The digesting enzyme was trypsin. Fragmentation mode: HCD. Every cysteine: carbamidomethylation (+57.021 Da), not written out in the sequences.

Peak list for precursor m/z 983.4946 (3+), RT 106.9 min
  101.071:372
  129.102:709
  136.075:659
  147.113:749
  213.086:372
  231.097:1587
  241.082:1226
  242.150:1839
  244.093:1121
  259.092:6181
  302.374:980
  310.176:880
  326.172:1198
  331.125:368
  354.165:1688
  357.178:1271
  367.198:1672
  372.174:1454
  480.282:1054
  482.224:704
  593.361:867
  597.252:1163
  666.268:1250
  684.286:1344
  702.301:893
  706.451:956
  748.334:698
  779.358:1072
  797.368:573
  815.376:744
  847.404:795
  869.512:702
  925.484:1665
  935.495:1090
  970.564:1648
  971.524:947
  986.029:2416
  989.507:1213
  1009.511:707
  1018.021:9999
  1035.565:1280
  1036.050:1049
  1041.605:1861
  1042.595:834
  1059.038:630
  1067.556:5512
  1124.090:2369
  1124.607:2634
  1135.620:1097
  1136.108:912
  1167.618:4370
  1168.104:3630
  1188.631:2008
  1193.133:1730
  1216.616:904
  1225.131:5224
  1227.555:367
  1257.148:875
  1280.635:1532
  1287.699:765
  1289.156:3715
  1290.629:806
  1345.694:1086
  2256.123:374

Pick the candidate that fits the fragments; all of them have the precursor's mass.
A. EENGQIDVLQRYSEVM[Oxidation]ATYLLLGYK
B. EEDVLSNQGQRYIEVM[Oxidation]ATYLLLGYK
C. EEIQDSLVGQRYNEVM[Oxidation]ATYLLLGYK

Best fit: C
Match counts for b and y ions: 13 for A, 13 for B and 24 for C.

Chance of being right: 99%
Ion assignments: immonium Q (101.071); y1-H2O (129.102); immonium Y (136.075); y1 (147.113); a2 (231.097); b2-H2O (241.082); internal IQ (242.150); internal QD (244.093); b2 (259.092); y2 (310.176); internal QDS (331.125); b3-H2O (354.165); internal IQD (357.178); y3 (367.198); b3 (372.174); y4 (480.282); b4-H2O (482.224); y5 (593.361); b5-H2O (597.252); b6-H2O (684.286); b6 (702.301); y6 (706.451); b7-H2O (797.368); b7 (815.376); y7 (869.512); y15++ (925.484); y8 (970.564); y16++ (989.507); y17-NH3++ (1009.511); y17++ (1018.021); y9 (1041.605); y18-NH3++ (1059.038); y18++ (1067.556); y19++ (1124.090); y20-CH4SO++ (1135.620); y20++ (1167.618); y10 (1188.631); y21-CH4SO++ (1193.133); y21-NH3++ (1216.616); y21++ (1225.131); y22-CH4SO++ (1257.148); y22-NH3++ (1280.635); y11 (1287.699); y22++ (1289.156); y23++ (1345.694)